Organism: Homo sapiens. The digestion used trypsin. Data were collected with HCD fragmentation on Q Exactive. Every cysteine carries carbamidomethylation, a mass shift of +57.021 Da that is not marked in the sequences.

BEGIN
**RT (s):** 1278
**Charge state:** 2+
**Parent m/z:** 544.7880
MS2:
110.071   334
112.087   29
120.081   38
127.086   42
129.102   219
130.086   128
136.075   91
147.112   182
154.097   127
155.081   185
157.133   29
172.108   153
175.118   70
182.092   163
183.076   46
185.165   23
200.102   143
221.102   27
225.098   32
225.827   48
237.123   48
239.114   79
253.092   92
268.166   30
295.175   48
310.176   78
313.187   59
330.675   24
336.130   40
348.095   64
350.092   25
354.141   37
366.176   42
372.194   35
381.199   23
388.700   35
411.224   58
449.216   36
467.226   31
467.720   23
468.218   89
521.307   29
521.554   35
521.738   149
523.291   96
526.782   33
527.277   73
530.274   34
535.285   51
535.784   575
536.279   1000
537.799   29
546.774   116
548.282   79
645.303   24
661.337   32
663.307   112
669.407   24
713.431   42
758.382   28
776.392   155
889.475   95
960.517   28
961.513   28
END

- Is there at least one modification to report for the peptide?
  No.

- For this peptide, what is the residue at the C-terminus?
  Lysine [K].

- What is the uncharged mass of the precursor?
  A neutral mass of 1087.561 Da follows from (m/z − 1.00728) × 2.

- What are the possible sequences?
  QAILDHTYK
Posterior probability: 0.99
Not ruled out: none found

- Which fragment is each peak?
  - 110.071: imm(H)
- 129.102: y1-H2O
- 130.086: y1-NH3
- 136.075: imm(Y)
- 147.112: y1
- 172.108: a2
- 182.092: b2-H2O
- 183.076: b2-NH3
- 200.102: b2
- 221.102: HT-H2O internal
- 225.098: DH-CO internal
- 239.114: HT internal
- 253.092: DH internal
- 295.175: b3-H2O
- 310.176: y2
- 313.187: b3
- 330.675: b6-H2O²⁺
- 336.130: DHT-H2O internal
- 354.141: DHT internal
- 366.176: LDH internal
- 381.199: b7-H2O²⁺
- 388.700: y6²⁺
- 411.224: y3
- 467.226: LDHT internal
- 523.291: b5-H2O
- 530.274: y4-H2O
- 535.784: parent-H2O²⁺
- 536.279: parent-NH3²⁺
- 548.282: y4
- 645.303: y5-H2O
- 663.307: y5
- 758.382: y6-H2O
- 776.392: y6
- 889.475: y7
- 960.517: y8
- 961.513: y8 isotope

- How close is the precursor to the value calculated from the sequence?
  -4.4 ppm, based on a calculated m/z of 544.7904.

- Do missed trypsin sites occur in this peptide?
  It has none.